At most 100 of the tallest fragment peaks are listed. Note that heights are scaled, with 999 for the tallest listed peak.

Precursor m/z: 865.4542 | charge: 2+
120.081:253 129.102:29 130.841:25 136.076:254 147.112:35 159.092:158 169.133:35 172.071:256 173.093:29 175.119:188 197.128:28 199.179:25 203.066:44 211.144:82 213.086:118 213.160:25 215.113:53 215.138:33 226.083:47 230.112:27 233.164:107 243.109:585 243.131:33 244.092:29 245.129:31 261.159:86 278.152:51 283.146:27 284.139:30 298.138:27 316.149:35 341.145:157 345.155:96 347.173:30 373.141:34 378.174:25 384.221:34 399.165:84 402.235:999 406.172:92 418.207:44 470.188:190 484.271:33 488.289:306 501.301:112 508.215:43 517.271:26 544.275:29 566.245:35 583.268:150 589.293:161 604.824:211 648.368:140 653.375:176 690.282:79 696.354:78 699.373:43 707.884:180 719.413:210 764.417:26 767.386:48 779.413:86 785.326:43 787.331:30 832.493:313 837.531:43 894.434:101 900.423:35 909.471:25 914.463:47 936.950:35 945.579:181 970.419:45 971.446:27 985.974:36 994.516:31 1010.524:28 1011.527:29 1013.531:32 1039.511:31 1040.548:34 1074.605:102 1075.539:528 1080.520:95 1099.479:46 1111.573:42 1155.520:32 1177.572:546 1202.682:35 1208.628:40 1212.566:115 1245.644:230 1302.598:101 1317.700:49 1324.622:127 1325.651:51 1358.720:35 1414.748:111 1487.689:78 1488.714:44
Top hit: SDLPDQEILAFVPGTK
Probability correct: 0.99
Modified residues: none | Theoretical neutral mass: 1728.8934 Da | Precursor error: +0.2 ppm | Intensity explained: 36% | Cleavages seen: 12 of 15 | Species: Paracoccus denitrificans | Neutral mass: 1728.894 Da
Assignments:
- 120.08: immonium F
- 129.10: y1-H2O
- 147.11: y1
- 203.07: b2
- 298.14: b3-H2O
- 316.15: b3
- 341.15: int(PDQ)
- 384.22: y4-H2O
- 402.24: y4
- 470.19: int(PDQE)
- 484.27: y5-NH3
- 501.30: y5
- 583.27: int(PDQEI)
- 648.37: y6
- 696.35: int(PDQEIL)
- 699.37: y13-NH3 2+
- 707.88: y13 2+
- 719.41: y7
- 764.42: y14 2+
- 785.33: b7
- 832.49: y8
- 945.58: y9
- 1074.61: y10
- 1202.68: y11
- 1212.57: b11-NH3
- 1317.70: y12
- 1414.75: y13

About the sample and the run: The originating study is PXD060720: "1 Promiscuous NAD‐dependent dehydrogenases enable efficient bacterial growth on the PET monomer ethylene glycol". Source species: Paracoccus denitrificans SD1. The sample: material: cells. Protein cleavage by trypsin. The instrument was Orbitrap Exploris 480, and the fragmentation method was HCD.